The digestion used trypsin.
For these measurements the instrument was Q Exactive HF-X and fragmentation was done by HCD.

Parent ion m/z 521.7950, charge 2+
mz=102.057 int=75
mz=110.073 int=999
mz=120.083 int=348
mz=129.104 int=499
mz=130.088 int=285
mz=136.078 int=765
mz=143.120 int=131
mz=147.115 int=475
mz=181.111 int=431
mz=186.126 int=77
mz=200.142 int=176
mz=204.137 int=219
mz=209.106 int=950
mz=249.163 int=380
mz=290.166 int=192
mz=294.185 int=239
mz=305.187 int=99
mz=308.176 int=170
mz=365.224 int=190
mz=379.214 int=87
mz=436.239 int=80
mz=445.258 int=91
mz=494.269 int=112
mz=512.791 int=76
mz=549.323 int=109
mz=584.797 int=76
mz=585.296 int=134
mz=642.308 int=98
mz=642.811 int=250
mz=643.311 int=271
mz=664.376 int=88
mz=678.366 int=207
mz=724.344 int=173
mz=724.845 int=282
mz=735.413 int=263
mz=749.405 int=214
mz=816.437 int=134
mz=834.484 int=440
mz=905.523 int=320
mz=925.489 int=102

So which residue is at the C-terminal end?
K, lysine.

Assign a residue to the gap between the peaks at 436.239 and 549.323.
Gap 113.084: leucine or isoleucine (L/I), residue mass 113.084.

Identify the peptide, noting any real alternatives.
HAVAGIEAFK
Reliability: secure, 99%
Not ruled out: none in contention

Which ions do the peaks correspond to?
102.06 = imm. E | 110.07 = imm. H | 120.08 = imm. F | 129.10 = y1-H2O | 130.09 = y1-NH3 | 147.12 = y1 | 181.11 = a2 | 209.11 = b2 | 290.17 = b3-H2O | 294.19 = y2 | 308.18 = b3 | 365.22 = y3 | 379.21 = b4 | 436.24 = b5 | 494.27 = y4 | 512.79 = prec-H2O^2 | 549.32 = b6 | 664.38 = y6 | 678.37 = b7 | 735.41 = y7 | 749.41 = b8 | 834.48 = y8 | 905.52 = y9